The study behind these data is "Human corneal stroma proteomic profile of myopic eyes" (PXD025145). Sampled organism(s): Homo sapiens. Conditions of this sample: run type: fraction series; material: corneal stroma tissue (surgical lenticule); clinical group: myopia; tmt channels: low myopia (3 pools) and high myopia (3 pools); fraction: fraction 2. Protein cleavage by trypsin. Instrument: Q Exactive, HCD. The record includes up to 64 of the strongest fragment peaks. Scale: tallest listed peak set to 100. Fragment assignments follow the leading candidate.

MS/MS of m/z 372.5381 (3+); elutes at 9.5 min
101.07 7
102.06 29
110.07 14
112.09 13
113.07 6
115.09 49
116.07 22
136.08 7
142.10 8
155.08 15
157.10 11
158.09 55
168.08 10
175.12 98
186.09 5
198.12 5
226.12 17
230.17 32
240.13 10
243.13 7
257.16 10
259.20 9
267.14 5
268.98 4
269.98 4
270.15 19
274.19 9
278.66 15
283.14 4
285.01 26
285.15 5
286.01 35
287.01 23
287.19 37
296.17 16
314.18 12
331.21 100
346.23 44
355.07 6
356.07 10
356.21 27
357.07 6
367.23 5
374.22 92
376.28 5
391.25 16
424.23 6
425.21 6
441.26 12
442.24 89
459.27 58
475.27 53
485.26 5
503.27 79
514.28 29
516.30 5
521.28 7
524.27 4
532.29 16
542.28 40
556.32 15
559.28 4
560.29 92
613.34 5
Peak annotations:
175.12 y1 +R
274.19 y2 +V
331.21 y3 +G
459.27 y4 +Q
556.32 y5 +P
278.66 y5^2
613.34 y6 +G
287.19 b1 +[TMT6plex]-G
374.22 b2 +S
503.27 b3 +E
560.29 b4 +G
158.09 y1-NH3
257.16 y2-NH3
314.18 y3-NH3
441.26 y4-H2O
442.24 y4-NH3
270.15 y5-NH3^2
356.21 b2-H2O
485.26 b3-H2O
542.28 b4-H2O
259.20 a1
346.23 a2
475.27 a3
532.29 a4
155.08 internal GP
157.10 internal GV
186.09 internal QG
198.12 internal PQ-CO
226.12 internal PQ
283.14 internal GPQ
285.15 internal QGV
101.07 Imm-Q
102.06 Imm-E
112.09 Imm-R-NH3
230.17 intact tag
Leading candidate: [TMT6plex]-GSEGPQGVR
Est. probability: 0.99
Modified residues: a TMT 6/10/11-plex tag on the N-terminus; Monoisotopic mass: 1114.5934 Da; Intensity explained: 76%; Cleavages seen: 8 of 8; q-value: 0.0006; Protein match: Collagen alpha-1(I) chain (COL1A1, P02452); Protein positions: 362-370; Protein's organism: Homo sapiens; Neutral mass: 1114.592 Da; Residues the ladder does not order: none